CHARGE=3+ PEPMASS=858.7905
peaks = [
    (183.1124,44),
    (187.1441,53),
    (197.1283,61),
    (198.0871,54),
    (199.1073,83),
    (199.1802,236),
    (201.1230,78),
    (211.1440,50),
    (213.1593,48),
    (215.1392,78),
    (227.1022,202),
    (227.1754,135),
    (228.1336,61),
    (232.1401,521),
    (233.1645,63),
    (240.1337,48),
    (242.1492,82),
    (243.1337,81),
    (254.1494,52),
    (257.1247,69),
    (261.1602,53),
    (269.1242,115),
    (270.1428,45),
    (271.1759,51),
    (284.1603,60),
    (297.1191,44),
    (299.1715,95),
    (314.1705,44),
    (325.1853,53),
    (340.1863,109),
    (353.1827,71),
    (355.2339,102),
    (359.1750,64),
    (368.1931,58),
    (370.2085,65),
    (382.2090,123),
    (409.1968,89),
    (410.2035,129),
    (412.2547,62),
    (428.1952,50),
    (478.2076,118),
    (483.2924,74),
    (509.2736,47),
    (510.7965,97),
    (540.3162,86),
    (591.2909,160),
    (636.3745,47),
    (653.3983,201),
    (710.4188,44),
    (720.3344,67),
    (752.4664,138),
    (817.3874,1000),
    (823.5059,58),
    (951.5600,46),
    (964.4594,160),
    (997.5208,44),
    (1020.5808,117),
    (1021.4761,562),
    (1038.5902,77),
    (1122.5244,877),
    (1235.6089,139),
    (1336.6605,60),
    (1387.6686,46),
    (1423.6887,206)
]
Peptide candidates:
- LLQGAGIVAQSISTITGFPEIMDGR (0.99)
Error: -1.0 ppm
Matched intensity: 81%
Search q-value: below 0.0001
Source protein: Bifunctional purine biosynthesis protein PurH (purH, Q8KFK6)
Position in protein: 42-66
Observed mass: 2573.350 Da
Residues the ladder does not order: M22-D23, G24-R25
Fragment matches: {"y7+": 817.3874, "y10+": 1122.5244, "y9+": 1021.4761, "y2+": 232.1401, "a2+": 199.1802, "y13+": 1423.6887, "PE internal": 227.1022, "b7+": 653.3983, "y5+": 591.2909, "y8+": 964.4594, "y11+": 1235.6089, "b8+": 752.4664, "b2+": 227.1754, "y4+": 478.2076, "b11-H2O+": 1020.5808, "PEI internal": 340.1863, "b3+": 355.2339, "LQG internal": 299.1715, "y7++": 409.1968, "b6+": 540.3162, "PE-CO internal": 199.1073, "LQ internal": 242.1492, "EI internal": 243.1337, "SI internal": 201.1230, "TI internal": 215.1392, "b11+": 1038.5902, "b5+": 483.2924, "QGA internal": 257.1247, "y6+": 720.3344, "LQGA internal": 370.2085, "b4+": 412.2547, "TI-H2O internal": 197.1283, "y12+": 1336.6605, "b9+": 823.5059, "TI-CO internal": 187.1441, "IV internal": 213.1593, "b7-NH3+": 636.3745, "b10+": 951.5600, "SI-H2O internal": 183.1124}

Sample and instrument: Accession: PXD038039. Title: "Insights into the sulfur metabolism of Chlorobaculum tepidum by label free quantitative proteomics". The sample was obtained from Chlorobaculum tepidum TLS. Sample details: material: whole cell lysate; time: 40 hours post incubation. Digestion: trypsin. For these spectra the fragmentation method was HCD.